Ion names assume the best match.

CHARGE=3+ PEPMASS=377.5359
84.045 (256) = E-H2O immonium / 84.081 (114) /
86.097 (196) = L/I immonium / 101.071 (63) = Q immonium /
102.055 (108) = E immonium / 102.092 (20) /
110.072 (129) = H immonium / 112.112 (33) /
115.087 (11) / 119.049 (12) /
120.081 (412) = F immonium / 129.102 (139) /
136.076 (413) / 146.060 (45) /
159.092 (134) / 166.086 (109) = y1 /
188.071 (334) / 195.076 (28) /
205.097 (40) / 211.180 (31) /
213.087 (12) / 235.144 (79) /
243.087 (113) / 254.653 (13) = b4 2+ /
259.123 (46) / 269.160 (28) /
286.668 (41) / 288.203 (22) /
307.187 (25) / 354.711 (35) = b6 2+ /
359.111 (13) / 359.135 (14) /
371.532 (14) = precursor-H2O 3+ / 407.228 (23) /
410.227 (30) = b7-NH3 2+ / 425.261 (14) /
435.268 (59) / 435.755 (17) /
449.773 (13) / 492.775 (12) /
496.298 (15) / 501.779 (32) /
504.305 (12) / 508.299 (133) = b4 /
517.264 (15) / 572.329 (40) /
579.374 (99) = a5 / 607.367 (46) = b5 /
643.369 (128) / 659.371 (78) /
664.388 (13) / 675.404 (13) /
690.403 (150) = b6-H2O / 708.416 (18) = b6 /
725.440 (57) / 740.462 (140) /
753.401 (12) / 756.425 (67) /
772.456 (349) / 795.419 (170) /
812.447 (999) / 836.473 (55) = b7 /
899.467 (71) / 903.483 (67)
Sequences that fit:
#1 LTRHVTQEF - firm
Chemical formula: C50H79N15O15
Theoretical neutral mass: 1129.5880 Da
Precursor mass error: -1.9 ppm
Intensity explained: 31%
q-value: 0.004
Organism: Homo sapiens
Order taken from the database: L1-H4

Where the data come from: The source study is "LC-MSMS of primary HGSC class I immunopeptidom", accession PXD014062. Organism(s): Homo sapiens. Sample conditions: material: ovarian tumor tissue; clinical group: high-grade serous ovarian carcinoma; extract: MHC class I immunoprecipitated peptides (W6/32). Proteolytic digestion was not part of the sample preparation. Note that the instrument was Q Exactive HF.